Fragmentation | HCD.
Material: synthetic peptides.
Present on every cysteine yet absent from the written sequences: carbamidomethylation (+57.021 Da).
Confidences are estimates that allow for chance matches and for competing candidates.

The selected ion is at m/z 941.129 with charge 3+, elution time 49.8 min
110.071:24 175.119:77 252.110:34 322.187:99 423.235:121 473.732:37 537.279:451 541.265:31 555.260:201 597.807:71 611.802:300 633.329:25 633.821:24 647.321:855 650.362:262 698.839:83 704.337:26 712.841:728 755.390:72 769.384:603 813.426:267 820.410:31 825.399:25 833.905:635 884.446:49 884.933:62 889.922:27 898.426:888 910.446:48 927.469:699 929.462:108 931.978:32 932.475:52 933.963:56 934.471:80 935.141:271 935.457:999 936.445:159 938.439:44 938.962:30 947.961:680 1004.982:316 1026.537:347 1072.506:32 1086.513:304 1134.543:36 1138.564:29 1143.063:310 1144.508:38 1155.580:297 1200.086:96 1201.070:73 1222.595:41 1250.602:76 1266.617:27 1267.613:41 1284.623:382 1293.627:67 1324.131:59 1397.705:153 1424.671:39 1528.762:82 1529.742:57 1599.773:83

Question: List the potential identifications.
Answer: HNIQTHTNYLAMLEEVNYINTFR - near certain, 99%

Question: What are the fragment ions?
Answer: y1 (175.119), y2 (322.187), y3 (423.235), y4 (537.279), y5 (650.362), y6 (813.426), y7 (927.469), y8 (1026.537), y9 (1155.580), y10 (1284.623), y11 (1397.705), y13 (1599.773), b2 (252.110), b8²⁺ (473.732), b9²⁺ (555.260), b10 (1222.595), b10²⁺ (611.802), b11 (1293.627), b11²⁺ (647.321), b12 (1424.671), b12²⁺ (712.841), b13²⁺ (769.384), b14²⁺ (833.905), b15²⁺ (898.426), b16²⁺ (947.961), b17²⁺ (1004.982), b18²⁺ (1086.513), b19²⁺ (1143.063), b20²⁺ (1200.086), b21²⁺ (1250.602), b22²⁺ (1324.131), y7-NH3 (910.446), y9-NH3 (1138.564), y10-H2O (1266.617), y15-H2O²⁺ (929.462), b14-NH3²⁺ (825.399), b16-H2O²⁺ (938.962), b19-NH3²⁺ (1134.543), precursor-NH3³⁺ (935.457), immonium H (110.071), y10-H2O+i (1267.613)

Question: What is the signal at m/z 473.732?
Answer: Assignment for m/z 473.732: b8²⁺, i.e. the first 8 residues (HNIQTHTN), charge 2+.